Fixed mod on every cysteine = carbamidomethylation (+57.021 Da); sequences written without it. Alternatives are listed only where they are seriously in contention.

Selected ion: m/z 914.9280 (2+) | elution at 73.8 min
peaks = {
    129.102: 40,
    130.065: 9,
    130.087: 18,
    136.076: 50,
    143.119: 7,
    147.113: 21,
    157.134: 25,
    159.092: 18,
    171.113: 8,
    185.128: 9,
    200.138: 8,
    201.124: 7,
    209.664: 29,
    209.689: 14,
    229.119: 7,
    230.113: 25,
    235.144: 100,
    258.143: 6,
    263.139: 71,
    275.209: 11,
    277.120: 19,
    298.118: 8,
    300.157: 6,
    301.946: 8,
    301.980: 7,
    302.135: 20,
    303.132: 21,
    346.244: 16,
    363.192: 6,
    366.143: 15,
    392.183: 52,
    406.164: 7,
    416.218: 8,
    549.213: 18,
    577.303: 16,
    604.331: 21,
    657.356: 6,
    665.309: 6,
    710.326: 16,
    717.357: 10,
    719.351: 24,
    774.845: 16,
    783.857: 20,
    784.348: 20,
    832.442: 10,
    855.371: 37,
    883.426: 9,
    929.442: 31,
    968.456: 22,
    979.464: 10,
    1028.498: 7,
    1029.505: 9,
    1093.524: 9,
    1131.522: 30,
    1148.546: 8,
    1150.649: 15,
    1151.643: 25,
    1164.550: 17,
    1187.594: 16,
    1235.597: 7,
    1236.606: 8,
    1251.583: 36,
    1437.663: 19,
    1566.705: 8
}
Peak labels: y1-18 129.102, y1-17 130.087, Y immonium 136.076, y1 147.113, W immonium 159.092, internal AK 200.138, internal VE-28 201.124, internal VE 229.119, a2 235.144, b2 263.139, y2 275.209, y3 346.244, b3 392.183, y5 604.331, y12-18^2 710.326, y6 719.351, y13-18^2 774.845, y13^2 783.857, y7 832.442, y8 979.464, y9 1093.524, y10 1164.550, y11-64 1187.594, y11 1251.583, y12 1437.663, y13 1566.705
Top candidate: YVEWSANM(+15.99)LDEEAKK
Confidence: 99%
Monoisotopic mass: 1827.8349 Da
Precursor mass error: +3.6 ppm
Explained intensity: 54%
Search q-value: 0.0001
Neutral mass: 1827.841 Da

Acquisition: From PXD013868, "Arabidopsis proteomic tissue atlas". The sample comes from Arabidopsis thaliana. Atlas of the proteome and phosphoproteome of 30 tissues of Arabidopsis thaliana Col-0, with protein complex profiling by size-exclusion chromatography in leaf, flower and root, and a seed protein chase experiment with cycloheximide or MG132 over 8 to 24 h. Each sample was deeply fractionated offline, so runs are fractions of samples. Sample conditions: strain: Columbia-0; genotype: wild type. The peptides come from proteins digested with trypsin. The instrument was Q Exactive HF, and the fragmentation method was HCD.